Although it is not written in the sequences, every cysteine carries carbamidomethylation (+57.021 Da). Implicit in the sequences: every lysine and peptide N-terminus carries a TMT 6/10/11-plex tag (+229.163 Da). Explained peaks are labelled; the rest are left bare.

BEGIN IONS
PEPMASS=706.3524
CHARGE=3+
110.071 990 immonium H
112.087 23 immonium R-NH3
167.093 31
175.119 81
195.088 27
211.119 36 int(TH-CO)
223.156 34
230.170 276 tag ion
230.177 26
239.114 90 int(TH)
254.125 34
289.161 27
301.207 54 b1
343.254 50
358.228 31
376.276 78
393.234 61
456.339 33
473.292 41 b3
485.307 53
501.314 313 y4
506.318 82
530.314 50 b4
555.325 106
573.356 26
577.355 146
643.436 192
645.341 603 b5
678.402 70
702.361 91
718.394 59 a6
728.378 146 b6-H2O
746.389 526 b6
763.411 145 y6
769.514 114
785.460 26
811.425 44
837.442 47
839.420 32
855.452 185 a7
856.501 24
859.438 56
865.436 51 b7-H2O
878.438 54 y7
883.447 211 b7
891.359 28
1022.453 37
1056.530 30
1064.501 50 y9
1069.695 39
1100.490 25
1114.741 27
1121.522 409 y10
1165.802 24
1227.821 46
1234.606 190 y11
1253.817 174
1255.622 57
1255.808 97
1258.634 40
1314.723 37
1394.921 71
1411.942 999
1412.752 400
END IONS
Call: ATAGDTHLGGEDFDNRLV
Probability: 99%
Alternatives: none found
Modifications: only the fixed ones; Molecular formula: C87[13C]4H142N25[15N]O32; Calculated mass: 2116.0388 Da; Precursor error: -1.6 ppm; Matched intensity: 55%; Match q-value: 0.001

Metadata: The sample analysed here came from Homo sapiens. Recorded for this sample: material: esophageal biopsy; multiplexed: Barrett's esophagus, paired adjacent normal and non-Barrett's control biopsies. For digestion, trypsin was used. Spectra were acquired on Q Exactive HF-X. Note that fragments of known charge are reported as if singly charged.